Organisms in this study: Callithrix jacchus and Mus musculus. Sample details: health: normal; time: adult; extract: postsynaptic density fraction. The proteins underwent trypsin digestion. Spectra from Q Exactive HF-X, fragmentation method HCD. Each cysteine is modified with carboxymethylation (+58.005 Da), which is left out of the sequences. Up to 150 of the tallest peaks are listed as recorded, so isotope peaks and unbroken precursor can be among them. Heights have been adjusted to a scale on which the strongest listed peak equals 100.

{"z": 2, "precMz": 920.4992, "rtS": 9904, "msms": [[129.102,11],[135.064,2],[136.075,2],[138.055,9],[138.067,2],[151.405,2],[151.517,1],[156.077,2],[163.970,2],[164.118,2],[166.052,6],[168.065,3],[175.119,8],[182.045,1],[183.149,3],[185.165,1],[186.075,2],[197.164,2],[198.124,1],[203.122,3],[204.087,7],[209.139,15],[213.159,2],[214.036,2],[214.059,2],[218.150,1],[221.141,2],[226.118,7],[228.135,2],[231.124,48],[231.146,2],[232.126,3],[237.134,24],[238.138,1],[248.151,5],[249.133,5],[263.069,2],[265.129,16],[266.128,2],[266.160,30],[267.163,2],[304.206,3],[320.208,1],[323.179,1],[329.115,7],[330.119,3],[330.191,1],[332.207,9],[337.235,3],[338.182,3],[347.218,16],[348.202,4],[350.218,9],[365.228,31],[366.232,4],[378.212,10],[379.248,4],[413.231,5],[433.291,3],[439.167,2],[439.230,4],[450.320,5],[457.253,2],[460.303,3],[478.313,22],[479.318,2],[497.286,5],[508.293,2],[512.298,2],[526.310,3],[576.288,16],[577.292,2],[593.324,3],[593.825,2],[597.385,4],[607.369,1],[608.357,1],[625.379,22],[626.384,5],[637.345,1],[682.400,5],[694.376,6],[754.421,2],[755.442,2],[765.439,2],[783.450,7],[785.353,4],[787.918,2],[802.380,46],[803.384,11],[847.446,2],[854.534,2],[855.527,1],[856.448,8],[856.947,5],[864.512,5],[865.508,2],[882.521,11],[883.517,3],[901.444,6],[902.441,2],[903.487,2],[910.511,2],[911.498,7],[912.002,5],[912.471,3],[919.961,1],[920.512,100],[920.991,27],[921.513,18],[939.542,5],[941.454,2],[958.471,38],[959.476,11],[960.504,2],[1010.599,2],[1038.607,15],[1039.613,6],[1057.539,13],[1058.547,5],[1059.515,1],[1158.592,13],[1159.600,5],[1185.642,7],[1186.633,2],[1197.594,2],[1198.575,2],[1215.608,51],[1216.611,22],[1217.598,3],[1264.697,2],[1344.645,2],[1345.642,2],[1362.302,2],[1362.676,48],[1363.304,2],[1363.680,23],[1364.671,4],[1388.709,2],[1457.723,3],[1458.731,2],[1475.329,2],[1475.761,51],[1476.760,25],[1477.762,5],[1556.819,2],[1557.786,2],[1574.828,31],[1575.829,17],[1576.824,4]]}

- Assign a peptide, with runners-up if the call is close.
    KHVLFGTVGVPEHTYR, 99%

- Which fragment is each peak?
  136.08 imm Y, 175.12 y(1), 185.17 internal-VL-28, 209.14 internal-HV-28, 213.16 internal-VL, 237.13 internal-HV, 238.14 internal-HV isotope, 248.15 b(2)-18, 249.13 b(2)-17, 266.16 b(2), 267.16 b(2) isotope, 337.24 a(3), 338.18 y(2), 347.22 b(3)-18, 348.20 b(3)-17, 350.22 internal-HVL, 365.23 b(3), 366.23 b(3) isotope, 439.23 y(3), 450.32 a(4), 460.30 b(4)-18, 478.31 b(4), 479.32 b(4) isotope, 497.29 internal-HVLF, 576.29 y(4), 577.29 y(4) isotope, 597.39 a(5), 607.37 b(5)-18, 608.36 b(5)-17, 625.38 b(5), 626.38 b(5) isotope, 682.40 b(6), 765.44 b(7)-18, 783.45 b(7), 785.35 y(6)-17, 787.92 y(14)^2, 802.38 y(6), 803.38 y(6) isotope, 847.45 y(15)-18^2, 856.45 y(15)^2, 856.95 y(15)^2 isotope, 864.51 b(8)-18, 865.51 b(8)-18 isotope, 882.52 b(8), 883.52 b(8) isotope, 901.44 y(7), 902.44 y(7) isotope, 911.50 precursor-18^2, 912.00 precursor-18^2 isotope, 939.54 b(9), 958.47 y(8), 959.48 y(8) isotope, 1038.61 b(10), 1039.61 b(10) isotope, 1057.54 y(9), 1058.55 y(9) isotope, 1158.59 y(10), 1159.60 y(10) isotope, 1197.59 y(11)-18, 1198.58 y(11)-17, 1215.61 y(11), 1216.61 y(11) isotope, 1264.70 b(12), 1345.64 y(12)-17, 1362.68 y(12), 1363.68 y(12) isotope, 1364.67 y(12) 2nd isotope, 1475.76 y(13), 1476.76 y(13) isotope, 1477.76 y(13) 2nd isotope, 1556.82 y(14)-18, 1574.83 y(14), 1575.83 y(14) isotope, 1576.82 y(14) 2nd isotope

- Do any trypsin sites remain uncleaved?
  Yes; the enzyme missed 1, after K1.

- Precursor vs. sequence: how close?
  The calculated m/z equals 920.4969; accordingly, the error equals +2.6 ppm.